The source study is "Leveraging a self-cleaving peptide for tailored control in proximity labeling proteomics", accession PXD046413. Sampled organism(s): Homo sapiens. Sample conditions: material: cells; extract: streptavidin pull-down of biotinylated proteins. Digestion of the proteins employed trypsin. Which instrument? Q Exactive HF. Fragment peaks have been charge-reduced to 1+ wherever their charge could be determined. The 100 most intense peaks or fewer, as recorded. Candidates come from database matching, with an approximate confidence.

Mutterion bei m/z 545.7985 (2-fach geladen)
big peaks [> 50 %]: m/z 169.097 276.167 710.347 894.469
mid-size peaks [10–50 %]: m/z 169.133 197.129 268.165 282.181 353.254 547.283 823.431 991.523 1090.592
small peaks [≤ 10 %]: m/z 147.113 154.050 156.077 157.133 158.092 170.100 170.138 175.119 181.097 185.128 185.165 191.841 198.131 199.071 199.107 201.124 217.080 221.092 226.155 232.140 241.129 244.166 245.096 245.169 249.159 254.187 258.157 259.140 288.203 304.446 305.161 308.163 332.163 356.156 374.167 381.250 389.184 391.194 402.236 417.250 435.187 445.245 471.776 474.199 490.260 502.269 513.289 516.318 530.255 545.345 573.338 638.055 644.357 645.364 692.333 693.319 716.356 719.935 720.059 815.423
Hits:
1. VPAIYGVDTR [0.99]
Modifications: none
Elemental formula: C49H79N13O15
Monoisotopic mass: 1089.5819 Da
Backbone bonds with an ion: 8 of 9
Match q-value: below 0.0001
Protein: Carbamoyl-phosphate synthase [ammonia], mitochondrial (CPS1, P31327)
Position in protein: 158-167
Observed mass: 1089.582 Da
Order not shown by the fragments: Y5-G6
Peak assignments: 175.119 (y1+), 276.167 (y2+), 391.194 (y3+), 490.260 (y4+), 710.347 (y6+), 823.431 (y7+), 894.469 (y8+), 991.523 (y9+), 197.129 (b2+), 268.165 (b3+), 381.250 (b4+), 815.423 (b8+), 158.092 (y1-NH3+), 258.157 (y2-H2O+), 259.140 (y2-NH3+), 374.167 (y3-NH3+), 530.255 (y5-NH3+), 692.333 (y6-H2O+), 693.319 (y6-NH3+), 169.133 (a2+), 353.254 (a4+), 1090.592 (prec+), 157.133 (internal AI-CO), 169.097 (internal PA), 185.128 (internal AI), 199.071 (internal DT-H2O), 217.080 (internal DT), 221.092 (internal YG), 282.181 (internal PAI), 435.187 (internal YGVD), 445.245 (internal PAIY), 502.269 (internal PAIYG), 170.100 (internal PA 13C), 170.138 (a2+ 13C), 198.131 (b2+ 13C)